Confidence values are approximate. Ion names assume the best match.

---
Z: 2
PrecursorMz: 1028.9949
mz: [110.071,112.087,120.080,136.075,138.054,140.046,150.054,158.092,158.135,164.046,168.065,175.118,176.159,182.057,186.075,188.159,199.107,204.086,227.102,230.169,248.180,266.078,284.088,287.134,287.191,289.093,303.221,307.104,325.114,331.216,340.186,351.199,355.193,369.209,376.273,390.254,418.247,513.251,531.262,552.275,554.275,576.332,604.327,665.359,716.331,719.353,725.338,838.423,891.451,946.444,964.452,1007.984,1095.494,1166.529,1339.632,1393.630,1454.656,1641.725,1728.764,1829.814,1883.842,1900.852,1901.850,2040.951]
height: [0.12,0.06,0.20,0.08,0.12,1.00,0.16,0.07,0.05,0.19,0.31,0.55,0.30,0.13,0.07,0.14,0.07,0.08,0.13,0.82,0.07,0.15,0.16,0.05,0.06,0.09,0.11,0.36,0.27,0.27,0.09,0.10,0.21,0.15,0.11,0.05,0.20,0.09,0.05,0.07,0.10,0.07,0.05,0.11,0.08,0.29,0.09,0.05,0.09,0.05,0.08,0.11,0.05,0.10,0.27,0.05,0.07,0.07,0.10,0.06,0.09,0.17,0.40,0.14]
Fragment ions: y1 at 175.118; y4 at 552.275; y5 at 665.359; y7 at 891.451; b1 at 331.216; b2 at 418.247; b3 at 604.327; b4 at 719.353; b7 at 964.452; b8 at 1095.494; b9 at 1166.529; y1-NH3 at 158.092; y2-NH3 at 287.134; b7-H2O at 946.444; a1 at 303.221; a2 at 390.254; a3 at 576.332; internal PEI at 340.186; imm. R-NH3 at 112.087; imm. F at 120.080; intact tag at 230.169
Proposed peptides: {"(tmt)-TSWDTGSMAPEITFER": "very high, 99%"}
Modified residues: a TMT 6/10/11-plex tag on the N-terminus; Chemical formula: C87[13C]4H138N21[15N]O30S; Mass error: -1.1 ppm; Bond coverage: 10 of 15; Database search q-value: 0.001; Source protein: Uncharacterized protein (NEMVEDRAFT_v1g104769, A7S505); Species: Nematostella vectensis; Measured neutral mass: 2055.975 Da; Residues whose order the peaks leave open: T5-S7, P10-E11, T13-E15

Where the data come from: The sample was prepared from Nematostella vectensis. Recorded for this sample: material: decellularized mesoglea (extracellular matrix). Digestion of the proteins employed trypsin. Mass spectrometer used: Q Exactive.